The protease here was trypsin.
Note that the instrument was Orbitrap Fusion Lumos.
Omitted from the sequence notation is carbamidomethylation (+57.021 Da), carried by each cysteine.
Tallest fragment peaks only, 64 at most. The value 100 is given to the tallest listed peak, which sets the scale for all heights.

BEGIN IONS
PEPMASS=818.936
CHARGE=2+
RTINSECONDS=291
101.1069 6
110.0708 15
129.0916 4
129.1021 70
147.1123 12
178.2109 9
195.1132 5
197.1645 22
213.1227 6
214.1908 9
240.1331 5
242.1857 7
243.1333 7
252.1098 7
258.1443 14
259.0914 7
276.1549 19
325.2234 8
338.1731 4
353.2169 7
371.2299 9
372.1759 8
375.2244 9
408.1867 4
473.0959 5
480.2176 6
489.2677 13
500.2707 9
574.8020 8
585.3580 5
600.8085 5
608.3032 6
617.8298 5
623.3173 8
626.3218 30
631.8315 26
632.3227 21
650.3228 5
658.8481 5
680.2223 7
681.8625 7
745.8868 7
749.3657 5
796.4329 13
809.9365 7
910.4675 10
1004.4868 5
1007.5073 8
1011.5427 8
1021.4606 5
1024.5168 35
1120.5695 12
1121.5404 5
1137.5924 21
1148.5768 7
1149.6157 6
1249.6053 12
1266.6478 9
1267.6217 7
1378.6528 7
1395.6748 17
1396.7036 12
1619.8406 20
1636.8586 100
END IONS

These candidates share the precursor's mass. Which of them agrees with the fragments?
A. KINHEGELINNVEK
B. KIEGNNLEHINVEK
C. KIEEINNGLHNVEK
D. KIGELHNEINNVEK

Chosen: C (KIEEINNGLHNVEK).

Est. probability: 0.99
Ions assigned: 101.11 = a1 | 110.07 = immonium H | 129.10 = y1-18 | 147.11 = y1 | 214.19 = a2 | 242.19 = b2 | 243.13 = int. IE | 252.11 = int. HN | 258.14 = y2-18 | 259.09 = int. EE | 276.15 = y2 | 353.22 = b3-18 | 371.23 = b3 | 372.18 = int. IEE | 375.22 = y3 | 480.22 = int. HNVE | 489.27 = y4 | 500.27 = b4 | 574.80 = b10^2 | 608.30 = y5-18 | 623.32 = b11-17^2 | 626.32 = y5 | 631.83 = b11^2 | 745.89 = b13^2 | 796.43 = y7 | 809.94 = parent-18^2 | 910.47 = y8 | 1007.51 = y9-17 | 1011.54 = b9 | 1024.52 = y9 | 1120.57 = y10-17 | 1137.59 = y10 | 1249.61 = y11-17 | 1266.65 = y11 | 1378.65 = y12-17 | 1395.67 = y12 | 1636.86 = parent